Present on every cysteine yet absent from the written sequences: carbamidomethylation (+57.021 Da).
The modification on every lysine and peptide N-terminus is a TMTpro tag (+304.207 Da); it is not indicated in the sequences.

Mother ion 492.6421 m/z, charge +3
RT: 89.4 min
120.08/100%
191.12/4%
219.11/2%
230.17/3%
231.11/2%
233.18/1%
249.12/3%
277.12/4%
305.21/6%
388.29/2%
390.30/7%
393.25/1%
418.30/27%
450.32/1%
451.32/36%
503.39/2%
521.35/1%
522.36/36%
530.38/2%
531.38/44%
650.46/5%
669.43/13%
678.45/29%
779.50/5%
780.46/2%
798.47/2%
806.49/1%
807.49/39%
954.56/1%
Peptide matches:
1) ILFEFAK (0.99)
Modifications: only the fixed ones | Theoretical neutral mass: 1474.9045 Da | Precursor mass error: -0.0 ppm | Bond coverage: 6 of 6 | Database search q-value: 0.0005 | Species: Rattus norvegicus | Order not fixed by the main ion series: none
Ion assignments:
451.32: y1
522.36: y2
669.43: y3
798.47: y4
418.30: b1
531.38: b2
678.45: b3
807.49: b4
954.56: b5
780.46: y4-H2O
390.30: a1
503.39: a2
650.46: a3
779.50: a4
191.12: FA-CO internal
219.11: FA internal
249.12: FE-CO internal
277.12: FE internal
120.08: immonium F
305.21: whole tag

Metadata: This sample is of Rattus norvegicus origin. Conditions of this sample: material: hippocampus; time: young adult (8 weeks old at start); tmt mix: ethanol gavage and water gavage rats; fraction: 20. For digestion, trypsin was used. Spectra from Q Exactive HF.